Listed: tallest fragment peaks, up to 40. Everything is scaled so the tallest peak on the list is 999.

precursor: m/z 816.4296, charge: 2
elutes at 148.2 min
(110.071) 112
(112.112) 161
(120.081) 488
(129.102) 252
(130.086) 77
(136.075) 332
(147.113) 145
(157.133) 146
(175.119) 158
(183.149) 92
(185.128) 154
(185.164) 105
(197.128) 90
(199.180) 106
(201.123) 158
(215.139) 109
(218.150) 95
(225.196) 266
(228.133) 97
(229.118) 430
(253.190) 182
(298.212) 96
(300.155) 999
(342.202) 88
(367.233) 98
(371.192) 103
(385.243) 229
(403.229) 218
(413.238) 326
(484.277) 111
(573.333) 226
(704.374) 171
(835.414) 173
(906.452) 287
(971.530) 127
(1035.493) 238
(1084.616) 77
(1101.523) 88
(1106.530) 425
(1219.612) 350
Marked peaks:
147.113  y1 +K
218.150  y2 +A
403.229  y4 +NA
573.333  y6 +GI
704.374  y7 +M
835.414  y8 +M
906.452  y9 +A
1035.493  y10 +E
1106.530  y11 +A
1219.612  y12 +L
229.118  b2 +LD
300.155  b3 +A
413.238  b4 +I
129.102  y1-H2O
130.086  y1-NH3
201.123  a2
385.243  a4
157.133  int. AI-CO
185.128  int. AI
228.133  int. IN
298.212  int. AIL
Sequences that fit:
#1 LDAILAEAMMGINAAK	high, 99%
Theoretical neutral mass: 1630.8422 Da
Error: +1.5 ppm
Bonds covered: 12 of 15
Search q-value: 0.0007
Precursor neutral mass: 1630.845 Da
Residues the ladder does not order: L1-D2, G11-I12, N13-A14

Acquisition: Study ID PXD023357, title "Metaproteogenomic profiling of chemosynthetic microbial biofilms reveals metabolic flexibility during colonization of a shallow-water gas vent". Recorded for this sample: organism: microbial mat metagenome (Epsilon- and Gammaproteobacteria); material: filamentous microbial biofilm; setting: shallow-water marine gas vent, about 3 m depth; extract: total protein, Laemmli buffer and urea, in-gel trypsin digest; method: label-free nanoLC-MS/MS, C18, Q Exactive HF, data-dependent acquisition. Proteins were digested with trypsin.